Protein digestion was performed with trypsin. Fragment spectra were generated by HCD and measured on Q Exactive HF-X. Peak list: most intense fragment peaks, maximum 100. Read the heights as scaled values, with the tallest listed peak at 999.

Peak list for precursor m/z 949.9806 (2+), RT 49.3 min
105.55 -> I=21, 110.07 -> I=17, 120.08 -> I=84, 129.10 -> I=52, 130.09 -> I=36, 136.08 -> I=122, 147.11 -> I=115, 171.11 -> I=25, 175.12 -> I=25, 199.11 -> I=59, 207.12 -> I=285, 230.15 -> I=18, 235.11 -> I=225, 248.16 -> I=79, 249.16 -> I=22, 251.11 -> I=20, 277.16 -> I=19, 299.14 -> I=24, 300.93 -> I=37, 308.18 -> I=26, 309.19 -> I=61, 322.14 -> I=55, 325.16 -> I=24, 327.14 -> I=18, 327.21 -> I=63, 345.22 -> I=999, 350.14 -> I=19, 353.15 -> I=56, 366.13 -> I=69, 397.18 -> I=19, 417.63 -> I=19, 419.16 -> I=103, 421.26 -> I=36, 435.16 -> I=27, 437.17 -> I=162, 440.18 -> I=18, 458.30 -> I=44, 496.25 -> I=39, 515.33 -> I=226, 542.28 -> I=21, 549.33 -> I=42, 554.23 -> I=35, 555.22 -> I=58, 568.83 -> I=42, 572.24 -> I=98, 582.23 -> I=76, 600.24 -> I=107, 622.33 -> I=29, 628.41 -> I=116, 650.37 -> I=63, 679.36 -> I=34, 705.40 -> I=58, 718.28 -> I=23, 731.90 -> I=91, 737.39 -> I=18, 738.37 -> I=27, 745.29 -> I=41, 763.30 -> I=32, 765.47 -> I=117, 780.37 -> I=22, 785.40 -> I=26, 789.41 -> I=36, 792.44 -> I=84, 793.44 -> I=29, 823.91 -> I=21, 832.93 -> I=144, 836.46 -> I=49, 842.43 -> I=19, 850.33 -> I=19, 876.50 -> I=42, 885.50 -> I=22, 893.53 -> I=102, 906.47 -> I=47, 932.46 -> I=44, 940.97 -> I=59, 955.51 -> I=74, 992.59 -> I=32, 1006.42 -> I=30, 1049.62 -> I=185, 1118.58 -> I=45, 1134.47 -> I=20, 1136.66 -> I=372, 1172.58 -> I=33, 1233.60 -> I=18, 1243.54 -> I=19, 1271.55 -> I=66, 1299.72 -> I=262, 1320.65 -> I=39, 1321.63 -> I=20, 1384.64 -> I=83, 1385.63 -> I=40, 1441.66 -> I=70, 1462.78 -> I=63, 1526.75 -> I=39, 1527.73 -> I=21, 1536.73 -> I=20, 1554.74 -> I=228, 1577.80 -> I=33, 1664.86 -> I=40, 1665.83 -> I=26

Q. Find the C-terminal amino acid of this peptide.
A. It is lysine (K).

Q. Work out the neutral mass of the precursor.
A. M = (m/z − 1.00728) × 2 = 1897.947 Da.

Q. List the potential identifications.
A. SFSDYYSGVQHIGIPTK - 99%

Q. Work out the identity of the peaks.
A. imm(H) at 110.07, imm(F) at 120.08, y1-H2O+ at 129.10, y1-NH3+ at 130.09, imm(Y) at 136.08, y1+ at 147.11, internal IG at 171.11, internal PT at 199.11, a2+ at 207.12, y2-H2O+ at 230.15, b2+ at 235.11, y2+ at 248.16, internal YS at 251.11, internal YY-CO at 299.14, internal HIG at 308.18, b3+ at 322.14, internal YY at 327.14, y3-H2O+ at 327.21, y3+ at 345.22, internal FSD at 350.14, internal SDY at 366.13, b4-H2O+ at 419.16, internal HIGI at 421.26, b4+ at 437.17, y4+ at 458.30, y5+ at 515.33, y11++ at 568.83, a5+ at 572.24, b5-H2O+ at 582.23, b5+ at 600.24, y6+ at 628.41, y12++ at 650.37, y13++ at 731.90, b6-H2O+ at 745.29, b6+ at 763.30, y7+ at 765.47, y14++ at 789.41, y15++ at 832.93, b7+ at 850.33, y8-NH3+ at 876.50, y8+ at 893.53, y16++ at 906.47, parent-H2O++ at 940.97, y9+ at 992.59, b9+ at 1006.42, y10+ at 1049.62, y11+ at 1136.66, b11+ at 1271.55, y12+ at 1299.72, b12+ at 1384.64, b13+ at 1441.66, y13+ at 1462.78, a14+ at 1526.75, b14-H2O+ at 1536.73, b14+ at 1554.74, y15+ at 1664.86

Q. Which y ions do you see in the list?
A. y1, y2, y3, y4, y5, y6, y7, y8, y9, y10, y11, y12, y13, y14, y15 and y16.

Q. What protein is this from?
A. VOC family protein (KII88_01870, A0AB35FXA3, Leuconostoc gelidum), residues 2 to 18 (shared; other genes: 1).

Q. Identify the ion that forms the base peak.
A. m/z 345.22 corresponds to y3+, i.e. the last 3 residues (PTK), charge 1+.

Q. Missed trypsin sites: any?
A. None present.